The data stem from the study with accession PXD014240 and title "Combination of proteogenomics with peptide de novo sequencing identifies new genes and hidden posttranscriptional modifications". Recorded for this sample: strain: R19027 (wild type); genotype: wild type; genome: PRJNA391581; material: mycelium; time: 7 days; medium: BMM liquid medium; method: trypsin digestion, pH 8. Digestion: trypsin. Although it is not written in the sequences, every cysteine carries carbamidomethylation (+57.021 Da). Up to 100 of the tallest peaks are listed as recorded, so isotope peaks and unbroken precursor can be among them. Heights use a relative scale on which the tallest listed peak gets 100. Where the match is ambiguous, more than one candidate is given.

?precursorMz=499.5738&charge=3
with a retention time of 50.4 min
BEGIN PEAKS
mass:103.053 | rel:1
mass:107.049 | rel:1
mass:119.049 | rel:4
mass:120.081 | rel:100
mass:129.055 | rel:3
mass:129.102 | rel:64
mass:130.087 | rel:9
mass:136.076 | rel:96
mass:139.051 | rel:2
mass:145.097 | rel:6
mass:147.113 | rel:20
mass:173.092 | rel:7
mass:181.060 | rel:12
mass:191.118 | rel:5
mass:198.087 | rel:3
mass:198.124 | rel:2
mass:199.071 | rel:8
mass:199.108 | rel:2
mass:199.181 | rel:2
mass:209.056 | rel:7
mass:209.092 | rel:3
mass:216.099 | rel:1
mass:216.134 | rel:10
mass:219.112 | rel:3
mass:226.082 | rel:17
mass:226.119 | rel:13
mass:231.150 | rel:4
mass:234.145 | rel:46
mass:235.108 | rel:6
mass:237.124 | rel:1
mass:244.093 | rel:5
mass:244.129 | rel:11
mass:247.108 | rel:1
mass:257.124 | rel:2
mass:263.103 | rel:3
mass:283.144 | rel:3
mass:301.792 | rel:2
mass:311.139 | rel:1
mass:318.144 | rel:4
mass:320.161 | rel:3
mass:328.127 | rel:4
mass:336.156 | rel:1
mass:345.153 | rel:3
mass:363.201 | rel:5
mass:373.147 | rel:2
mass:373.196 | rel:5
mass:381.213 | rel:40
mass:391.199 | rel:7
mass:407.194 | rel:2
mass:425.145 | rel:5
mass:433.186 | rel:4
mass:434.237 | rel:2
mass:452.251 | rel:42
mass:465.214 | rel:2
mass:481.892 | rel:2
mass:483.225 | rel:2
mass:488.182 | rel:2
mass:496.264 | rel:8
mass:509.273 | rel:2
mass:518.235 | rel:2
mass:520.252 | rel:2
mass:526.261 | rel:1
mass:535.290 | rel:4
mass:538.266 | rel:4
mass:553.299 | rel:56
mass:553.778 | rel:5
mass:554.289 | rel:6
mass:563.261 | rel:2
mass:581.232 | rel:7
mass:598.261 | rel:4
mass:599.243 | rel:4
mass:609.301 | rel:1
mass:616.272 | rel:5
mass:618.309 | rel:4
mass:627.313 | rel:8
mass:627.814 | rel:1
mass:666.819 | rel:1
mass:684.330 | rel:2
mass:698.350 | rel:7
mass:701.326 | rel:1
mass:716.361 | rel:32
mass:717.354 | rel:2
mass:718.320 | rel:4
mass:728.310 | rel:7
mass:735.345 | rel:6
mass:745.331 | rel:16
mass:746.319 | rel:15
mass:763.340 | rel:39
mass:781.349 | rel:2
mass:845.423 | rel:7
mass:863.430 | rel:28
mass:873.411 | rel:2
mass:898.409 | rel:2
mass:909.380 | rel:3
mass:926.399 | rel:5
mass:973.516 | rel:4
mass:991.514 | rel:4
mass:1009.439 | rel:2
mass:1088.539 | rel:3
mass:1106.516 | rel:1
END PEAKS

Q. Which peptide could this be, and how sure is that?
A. ENFDKFYTAFSK
ID confidence: secure

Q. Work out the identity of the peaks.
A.
120.081: imm. F
129.102: y1-H2O
130.087: y1-NH3
136.076: imm. Y
145.097: int TA-CO
147.113: y1
173.092: int TA
191.118: int AF-CO
216.099: a2
216.134: y2-H2O
219.112: int AF
226.082: b2-H2O
234.145: y2
235.108: int FS
244.093: b2
244.129: int DK
263.103: int FD
283.144: int FY-CO
311.139: int FY
318.144: int YTA-H2O
320.161: int TAF
336.156: int YTA
363.201: y3-H2O
373.147: b3-H2O
381.213: y3
391.199: int FDK
407.194: int TAFS
434.237: y4-H2O
452.251: y4
483.225: int FYTA
488.182: b4-H2O
496.264: y8²⁺
535.290: y5-H2O
538.266: int FDKF
553.299: y5
553.778: y9²⁺
616.272: b5-H2O
618.309: y10-H2O²⁺
627.313: y10²⁺
627.814: y10²⁺ M+1
684.330: y11²⁺
698.350: y6-H2O
716.361: y6
763.340: b6-H2O
781.349: b6
845.423: y7-H2O
863.430: y7
926.399: b7-H2O
973.516: y8-H2O
1088.539: y9-H2O

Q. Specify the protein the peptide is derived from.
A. Histidine kinase/HSP90-like ATPase domain-containing protein (SMACR_04445, A0A8S8ZWW4), residues 411 to 422.

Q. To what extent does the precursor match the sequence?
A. Using the theoretical m/z of 499.5734, one obtains an error of +0.8 ppm.

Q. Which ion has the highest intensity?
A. The peak at m/z 120.081 belongs to imm. F, i.e. the immonium ion of phenylalanine.

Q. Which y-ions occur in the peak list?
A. y1, y2, y3, y4, y5, y6, y7, y8, y9, y10 and y11.